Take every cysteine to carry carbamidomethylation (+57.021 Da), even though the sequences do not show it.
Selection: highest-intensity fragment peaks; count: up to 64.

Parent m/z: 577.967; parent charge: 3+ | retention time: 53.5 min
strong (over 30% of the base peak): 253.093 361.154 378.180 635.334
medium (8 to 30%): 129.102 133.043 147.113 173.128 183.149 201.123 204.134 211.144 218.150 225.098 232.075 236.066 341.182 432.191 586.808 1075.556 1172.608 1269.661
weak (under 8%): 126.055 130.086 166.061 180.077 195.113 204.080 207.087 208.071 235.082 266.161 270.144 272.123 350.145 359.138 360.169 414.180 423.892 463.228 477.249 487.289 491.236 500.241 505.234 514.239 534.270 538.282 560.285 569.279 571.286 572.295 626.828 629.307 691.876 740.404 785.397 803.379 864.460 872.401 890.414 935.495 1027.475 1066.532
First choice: DHPLPPPSRLSEAMGK [0.90]
Modified residues: none | Formula: C75H122N22O23S | Theoretical neutral mass: 1730.8774 Da | Intensity explained: 52% | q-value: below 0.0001 | From protein: E3 ubiquitin-protein ligase (LOC113498820, A0A7E5W2M6) | Location: 1434-1449 | Protein's organism: Trichoplusia ni
Labelled peaks: y1-H2O (129.102); y1-NH3 (130.086); y1 (147.113); int LS-CO (173.128); int PL-CO (183.149); int PP (195.113); int LS (201.123); y2 (204.134); int PL (211.144); a2 (225.098); b2-H2O (235.082); b2 (253.093); b3 (350.145); b4 (463.228); y10++ (538.282); b5 (560.285); parent-NH3+++ (572.295); y11++ (586.808); y12++ (635.334); y13++ (691.876); y14++ (740.404); y10 (1075.556); y11 (1172.608); y12 (1269.661)

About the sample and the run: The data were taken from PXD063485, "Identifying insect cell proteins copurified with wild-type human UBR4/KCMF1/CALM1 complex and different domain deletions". The sample was obtained from Trichoplusia ni. Conditions of this sample: strain: High Five cells; material: purified recombinant human UBR4/KCMF1/CALM1 complex with copurified insect proteins; extract: HisTrap affinity and size-exclusion purification. Protein cleavage by trypsin. The instrument was Orbitrap Exploris 480, and the fragmentation method was HCD.